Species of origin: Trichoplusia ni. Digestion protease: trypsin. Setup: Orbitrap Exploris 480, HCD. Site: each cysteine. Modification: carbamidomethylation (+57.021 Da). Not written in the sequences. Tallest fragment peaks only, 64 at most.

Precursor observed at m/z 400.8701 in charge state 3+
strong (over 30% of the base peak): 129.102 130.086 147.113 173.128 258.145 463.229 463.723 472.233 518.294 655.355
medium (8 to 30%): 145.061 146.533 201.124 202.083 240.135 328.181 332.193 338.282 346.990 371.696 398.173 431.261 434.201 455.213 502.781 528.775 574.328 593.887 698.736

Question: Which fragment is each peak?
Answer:
  147.113 y1 +K
  332.193 y3 +GQ
  431.261 y4 +V
  518.294 y5 +S
  655.355 y6 +H
  328.181 y6^2
  371.696 y7^2 +S
  472.233 y9^2 +SN
  528.775 y10^2 +I
  145.061 b2 +GS
  258.145 b3 +I
  463.723 b10^2
  129.102 y1-H2O
  130.086 y1-NH3
  463.229 y9-H2O^2
  240.135 b3-H2O
  173.128 internal-SI-CO
  201.124 internal-SI
  202.083 internal-SN

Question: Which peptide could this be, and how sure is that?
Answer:
* GSISNSHSVGQK | 99%